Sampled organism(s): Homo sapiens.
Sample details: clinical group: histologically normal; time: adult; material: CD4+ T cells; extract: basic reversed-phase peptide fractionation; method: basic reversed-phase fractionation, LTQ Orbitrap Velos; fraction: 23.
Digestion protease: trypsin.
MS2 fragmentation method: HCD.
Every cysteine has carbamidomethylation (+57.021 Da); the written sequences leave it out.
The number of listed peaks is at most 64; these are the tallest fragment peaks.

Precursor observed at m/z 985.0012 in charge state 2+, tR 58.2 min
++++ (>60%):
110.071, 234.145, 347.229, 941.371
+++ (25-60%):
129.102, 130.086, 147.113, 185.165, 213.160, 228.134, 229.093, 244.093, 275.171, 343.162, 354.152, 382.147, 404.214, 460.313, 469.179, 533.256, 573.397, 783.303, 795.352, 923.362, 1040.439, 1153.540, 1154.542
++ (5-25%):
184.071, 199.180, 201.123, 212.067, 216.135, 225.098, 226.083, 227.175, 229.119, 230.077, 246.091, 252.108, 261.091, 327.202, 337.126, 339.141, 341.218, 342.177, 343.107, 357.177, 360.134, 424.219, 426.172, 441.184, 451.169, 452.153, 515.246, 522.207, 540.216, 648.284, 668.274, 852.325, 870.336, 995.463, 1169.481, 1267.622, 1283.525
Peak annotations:
y_1 +K: 147.113
y_2 +S: 234.145
y_3 +L: 347.229
y_4 +L: 460.313
y_5 +L: 573.397
b_3 +(+43.01)-SNH: 382.147
b_4 +S: 469.179
b_5 +A: 540.216
b_6 +Q: 668.274
b_7 +D: 783.303
b_8 +S: 870.336
b_9 +A: 941.371
b_10 +V: 1040.439
b_11 +E: 1169.481
b_12 +N: 1283.525
y_1-H2O: 129.102
y_1-NH3: 130.086
y_2-H2O: 216.135
b_4-H2O: 451.169
b_4-NH3: 452.153
b_5-H2O: 522.207
b_8-H2O: 852.325
b_9-H2O: 923.362
a_3: 354.152
a_4: 441.184
int(LL-CO): 199.180
int(LS): 201.123
int(HS): 225.098
int(LL): 227.175
int(NL): 228.134
int(VE): 229.119
int(QD): 244.093
int(NH): 252.108
int(NHS): 339.141
int(NLL): 341.218
int(VEN): 343.162
int(ENL): 357.177
imm(H): 110.071
Interpretation: (+43.01)-SNHSAQDSAVENLLLLSK - firm, 99%
Error: -1.7 ppm
Cleavages seen: 15 of 17
Protein match: DNA-binding protein Ikaros (IKZF1, Q13422)
Position in protein: 361-378
Residues whose order the peaks leave open: S1-H3